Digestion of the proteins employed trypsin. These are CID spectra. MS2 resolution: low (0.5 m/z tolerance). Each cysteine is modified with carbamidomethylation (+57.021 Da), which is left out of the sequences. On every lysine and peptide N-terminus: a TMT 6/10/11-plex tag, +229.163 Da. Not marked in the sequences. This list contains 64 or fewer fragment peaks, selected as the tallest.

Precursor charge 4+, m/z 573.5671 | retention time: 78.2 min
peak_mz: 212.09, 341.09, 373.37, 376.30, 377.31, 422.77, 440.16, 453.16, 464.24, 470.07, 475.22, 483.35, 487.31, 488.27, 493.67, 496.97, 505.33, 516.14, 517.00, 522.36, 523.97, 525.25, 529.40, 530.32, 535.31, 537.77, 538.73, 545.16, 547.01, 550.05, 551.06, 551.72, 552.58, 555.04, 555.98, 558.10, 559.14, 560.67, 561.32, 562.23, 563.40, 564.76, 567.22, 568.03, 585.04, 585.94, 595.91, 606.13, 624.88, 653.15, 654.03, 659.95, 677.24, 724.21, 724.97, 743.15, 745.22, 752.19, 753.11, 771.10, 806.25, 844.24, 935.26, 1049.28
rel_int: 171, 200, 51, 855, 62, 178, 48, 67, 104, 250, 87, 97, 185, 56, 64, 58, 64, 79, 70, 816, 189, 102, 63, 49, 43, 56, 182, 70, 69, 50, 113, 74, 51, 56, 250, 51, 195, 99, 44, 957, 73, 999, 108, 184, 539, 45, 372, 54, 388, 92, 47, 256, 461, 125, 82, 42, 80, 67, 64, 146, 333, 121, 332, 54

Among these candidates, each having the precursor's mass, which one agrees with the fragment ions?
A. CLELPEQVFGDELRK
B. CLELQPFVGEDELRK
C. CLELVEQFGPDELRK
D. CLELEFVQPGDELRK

Answer: C
b and y ions matched: 5 for A, 4 for B, 11 for C and 5 for D.

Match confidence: 99%
Peak annotations:
376.30  y1
522.36  y7++
595.91  y8++
659.95  y9++
724.21  y10++
483.35  y10+++
745.22  b4
844.24  b5
422.77  b5++
487.31  b6++
624.88  b8++
653.15  b9++
475.22  a2
377.31  y1 M+1